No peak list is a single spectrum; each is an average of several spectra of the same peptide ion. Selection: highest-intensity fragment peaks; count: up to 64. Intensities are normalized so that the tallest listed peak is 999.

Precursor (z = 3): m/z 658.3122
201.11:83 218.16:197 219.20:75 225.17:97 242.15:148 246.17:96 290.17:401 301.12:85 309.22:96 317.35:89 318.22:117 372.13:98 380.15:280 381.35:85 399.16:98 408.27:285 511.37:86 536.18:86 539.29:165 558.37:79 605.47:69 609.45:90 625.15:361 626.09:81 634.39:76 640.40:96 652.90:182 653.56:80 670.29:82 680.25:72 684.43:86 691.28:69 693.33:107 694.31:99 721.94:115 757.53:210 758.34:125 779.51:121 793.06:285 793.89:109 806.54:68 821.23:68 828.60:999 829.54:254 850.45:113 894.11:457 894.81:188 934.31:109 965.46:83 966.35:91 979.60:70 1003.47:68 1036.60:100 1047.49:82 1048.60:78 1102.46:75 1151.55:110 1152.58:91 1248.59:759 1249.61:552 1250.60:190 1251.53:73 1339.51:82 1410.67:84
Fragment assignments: {"y17++": 828.60, "y12": 1248.59, "y12 13C": 1249.61, "y18++": 894.11, "a2": 290.17, "y12++": 625.15, "y16++": 793.06, "y15++": 757.53, "y7": 779.51, "b2": 318.22, "y14++": 721.94, "y8": 850.45, "y11": 1151.55, "y13++": 693.33, "y2": 246.17, "y11 13C": 1152.58, "y5": 609.45, "y3": 317.35, "y13-H2O++": 684.43, "y9": 965.46, "b13": 1251.53}
Sequences that fit:
  WMAAAGHPGEDAGLYEAVK (99%)
Calculated mass: 1971.9149 Da
Intensity explained: 53%
Backbone bonds with an ion: 15 of 18
Protein's organism: Escherichia coli

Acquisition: Sample from Escherichia coli. The fragmentation method was HCD. MS2 resolution: low (0.5 m/z tolerance).